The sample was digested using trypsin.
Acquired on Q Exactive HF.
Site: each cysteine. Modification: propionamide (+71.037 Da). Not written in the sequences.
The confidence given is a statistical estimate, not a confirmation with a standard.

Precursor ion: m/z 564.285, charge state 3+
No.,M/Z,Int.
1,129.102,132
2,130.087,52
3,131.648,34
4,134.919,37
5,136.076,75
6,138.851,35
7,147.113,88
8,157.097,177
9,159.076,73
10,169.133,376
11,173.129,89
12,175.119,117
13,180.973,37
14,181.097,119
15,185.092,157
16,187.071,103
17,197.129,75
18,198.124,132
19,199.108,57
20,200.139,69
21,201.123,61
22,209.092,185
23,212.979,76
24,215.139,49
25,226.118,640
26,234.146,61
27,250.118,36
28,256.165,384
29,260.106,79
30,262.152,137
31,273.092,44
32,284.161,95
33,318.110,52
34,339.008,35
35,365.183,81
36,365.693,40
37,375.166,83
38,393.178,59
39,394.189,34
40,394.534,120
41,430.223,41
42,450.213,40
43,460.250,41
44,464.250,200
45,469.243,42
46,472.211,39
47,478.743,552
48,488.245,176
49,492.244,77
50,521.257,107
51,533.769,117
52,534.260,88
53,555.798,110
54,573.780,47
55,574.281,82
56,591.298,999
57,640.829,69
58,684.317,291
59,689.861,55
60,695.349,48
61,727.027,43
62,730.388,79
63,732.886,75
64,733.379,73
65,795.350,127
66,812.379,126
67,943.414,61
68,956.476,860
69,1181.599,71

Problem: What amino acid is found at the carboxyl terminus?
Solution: It is arginine (R).

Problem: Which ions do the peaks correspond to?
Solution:
175.119 → y1 +R
262.152 → y2 +S
488.245 → y4 +PE
730.388 → y6 +NK
365.693 → y6^2
430.223 → y7^2 +E
956.476 → y8 +P
478.743 → y8^2
1181.599 → y10 +PQ
591.298 → y10^2
640.829 → y11^2 +V
732.886 → y13^2 +SP
533.769 → y9-H2O^2
534.260 → y9-NH3^2
209.092 → b2-H2O
393.178 → b4-H2O
492.244 → b5-H2O
199.108 → a2
157.097 → internal-PS-CO
169.133 → internal-PV-CO
185.092 → internal-PS
197.129 → internal-PV
198.124 → internal-PQ-CO
226.118 → internal-PQ
284.161 → internal-SPV
469.243 → internal-PENK

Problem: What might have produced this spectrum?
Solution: EPSPVPQPENKPESR, 99%

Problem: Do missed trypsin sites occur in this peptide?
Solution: Missed cleavages: none.

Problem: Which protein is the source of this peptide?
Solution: BAG family molecular chaperone regulator 3 (BAG3, F1MIU2), residues 312 to 326.